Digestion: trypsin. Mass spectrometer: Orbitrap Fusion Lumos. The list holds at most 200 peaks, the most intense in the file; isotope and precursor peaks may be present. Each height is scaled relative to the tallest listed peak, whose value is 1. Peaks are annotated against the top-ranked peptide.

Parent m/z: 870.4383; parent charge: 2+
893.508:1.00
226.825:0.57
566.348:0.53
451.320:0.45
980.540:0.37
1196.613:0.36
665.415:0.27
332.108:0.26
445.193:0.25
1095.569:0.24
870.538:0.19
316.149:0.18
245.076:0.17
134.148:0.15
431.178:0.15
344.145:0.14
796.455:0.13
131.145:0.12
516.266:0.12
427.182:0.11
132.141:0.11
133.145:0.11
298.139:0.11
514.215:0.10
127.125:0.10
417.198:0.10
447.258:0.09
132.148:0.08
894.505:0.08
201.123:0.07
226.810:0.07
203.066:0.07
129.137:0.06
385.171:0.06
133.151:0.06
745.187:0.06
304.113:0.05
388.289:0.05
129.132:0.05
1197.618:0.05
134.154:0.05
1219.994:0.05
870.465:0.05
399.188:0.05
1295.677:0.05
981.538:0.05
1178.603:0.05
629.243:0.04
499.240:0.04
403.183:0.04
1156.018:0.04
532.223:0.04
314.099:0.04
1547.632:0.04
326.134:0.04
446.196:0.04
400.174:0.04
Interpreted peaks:
  451.32 y1
  566.35 y2
  665.42 y3
  796.46 y4
  893.51 y5
  980.54 y6
  1095.57 y7
  1196.61 y8
  1295.68 y9
  201.12 b2
  316.15 b3
  445.19 b4
  1178.60 y8-H2O
  298.14 b3-H2O
  427.18 b4-H2O
  417.20 a4
  203.07 internal SD
  245.08 internal DE
  304.11 internal TDS
  314.10 internal SDE-H2O
  326.13 internal DEV-H2O
  332.11 internal SDE
  344.15 internal DEV
  403.18 internal VTDS
  431.18 internal SDEV
  127.13 reporter
  129.13 reporter
  129.14 reporter
  131.15 reporter
  132.14 reporter
  132.15 reporter
  133.15 reporter
  133.15 reporter
  134.15 reporter
  134.15 reporter
  446.20 b4 iso1
  894.51 y5 iso1
  981.54 y6 iso1
  1197.62 y8 iso1
Best match: LSDEVTDSPMVDK[TMTpro], confident
Monoisotopic mass: 1738.8620 Da
Backbone bonds with an ion: 11 of 12
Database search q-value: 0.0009